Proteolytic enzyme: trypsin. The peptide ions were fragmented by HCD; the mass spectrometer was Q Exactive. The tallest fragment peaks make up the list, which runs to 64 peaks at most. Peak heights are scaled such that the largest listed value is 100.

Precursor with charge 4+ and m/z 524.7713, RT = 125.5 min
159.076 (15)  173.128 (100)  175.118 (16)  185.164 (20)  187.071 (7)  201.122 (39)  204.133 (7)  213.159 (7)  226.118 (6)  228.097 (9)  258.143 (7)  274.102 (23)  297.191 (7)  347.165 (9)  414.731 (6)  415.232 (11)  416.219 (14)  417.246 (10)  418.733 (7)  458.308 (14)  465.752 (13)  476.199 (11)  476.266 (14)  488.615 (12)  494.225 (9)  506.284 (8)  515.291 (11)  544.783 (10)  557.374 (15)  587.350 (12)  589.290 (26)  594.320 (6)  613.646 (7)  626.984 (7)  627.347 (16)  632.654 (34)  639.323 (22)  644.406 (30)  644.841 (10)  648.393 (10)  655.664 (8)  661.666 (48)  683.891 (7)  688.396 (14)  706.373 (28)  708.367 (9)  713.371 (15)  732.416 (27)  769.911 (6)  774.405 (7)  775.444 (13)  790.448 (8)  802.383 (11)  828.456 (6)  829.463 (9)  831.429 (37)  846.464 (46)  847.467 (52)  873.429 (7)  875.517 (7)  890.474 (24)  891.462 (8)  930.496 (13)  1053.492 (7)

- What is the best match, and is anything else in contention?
  LSGGDQLHTGTVVGK[+57.0215]LEGDR 0.90

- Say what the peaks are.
  159.076 -> TG internal; 173.128 -> a2; 175.118 -> y1; 187.071 -> EG internal; 201.122 -> b2; 258.143 -> b3; 347.165 -> y3; 416.219 -> y7 2+; 465.752 -> y8 2+; 506.284 -> y9-H2O 2+; 515.291 -> y9 2+; 589.290 -> y5; 594.320 -> y11 2+; 613.646 -> y17 3+; 632.654 -> y18 3+; 644.841 -> y12 2+; 661.666 -> y19 3+; 713.371 -> y13 2+; 769.911 -> y14 2+; 774.405 -> y6; 831.429 -> y7; 891.462 -> y16 2+; 930.496 -> y8

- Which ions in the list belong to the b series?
  b2 and b3.

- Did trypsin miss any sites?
  It has none.

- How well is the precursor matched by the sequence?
  Theoretical m/z 524.7737; mass error -4.6 ppm.

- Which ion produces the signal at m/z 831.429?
  The signal at m/z 831.429 corresponds to y7, namely the last 7 residues (GKLEGDR), charge 1+.